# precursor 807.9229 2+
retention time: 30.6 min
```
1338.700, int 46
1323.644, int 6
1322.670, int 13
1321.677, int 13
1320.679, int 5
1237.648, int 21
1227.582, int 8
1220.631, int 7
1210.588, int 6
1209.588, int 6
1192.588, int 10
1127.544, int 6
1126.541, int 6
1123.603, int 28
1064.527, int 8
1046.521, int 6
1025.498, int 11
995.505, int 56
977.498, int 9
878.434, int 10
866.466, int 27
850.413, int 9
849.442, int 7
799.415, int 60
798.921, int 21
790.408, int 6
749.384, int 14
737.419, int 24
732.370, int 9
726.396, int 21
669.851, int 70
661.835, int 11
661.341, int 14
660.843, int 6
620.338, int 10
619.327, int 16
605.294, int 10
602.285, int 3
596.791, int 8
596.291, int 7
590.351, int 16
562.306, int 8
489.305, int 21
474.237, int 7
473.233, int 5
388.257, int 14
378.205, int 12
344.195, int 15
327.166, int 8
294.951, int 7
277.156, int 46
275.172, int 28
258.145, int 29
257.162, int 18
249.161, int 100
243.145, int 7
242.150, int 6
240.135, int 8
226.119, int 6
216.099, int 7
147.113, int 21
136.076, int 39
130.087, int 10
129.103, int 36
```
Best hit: YITNKEEFTTLQK (very high)
Formula: C73H115N17O24
Calculated mass: 1613.8301 Da
Precursor mass error: +0.7 ppm
Explained intensity: 91%
Observed mass: 1613.831 Da
Stretches of unproven order: none
Peaks accounted for: 129.10 = y1-H2O | 130.09 = y1-NH3 | 136.08 = imm(Y) | 147.11 = y1 | 216.10 = TN internal | 242.15 = LQ internal | 243.15 = NK internal | 249.16 = a2 | 257.16 = y2-H2O | 258.15 = y2-NH3 | 275.17 = y2 | 277.16 = b2 | 344.20 = TNK internal | 378.21 = b3 | 388.26 = y3 | 474.24 = b4-H2O | 489.31 = y4 | 562.31 = y9++ | 590.35 = y5 | 605.29 = b10-H2O++ | 619.33 = y10++ | 620.34 = b5 | 660.84 = y11-H2O++ | 661.34 = y11-NH3++ | 661.84 = b11-H2O++ | 669.85 = y11++ | 726.40 = y12++ | 737.42 = y6 | 749.38 = b6 | 798.92 = precursor-H2O++ | 799.42 = precursor-NH3++ | 849.44 = y7-NH3 | 866.47 = y7 | 878.43 = b7 | 977.50 = y8-H2O | 995.51 = y8 | 1025.50 = b8 | 1123.60 = y9 | 1126.54 = b9 | 1127.54 = b9 M+1 | 1209.59 = b10-H2O | 1210.59 = b10-H2O M+1 | 1220.63 = y10-NH3 | 1227.58 = b10 | 1237.65 = y10 | 1320.68 = y11-H2O | 1321.68 = y11-NH3 | 1322.67 = b11-H2O | 1323.64 = b11-NH3 | 1338.70 = y11

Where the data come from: Organism: Homo sapiens. Digestion: trypsin. Fragmentation mode: HCD.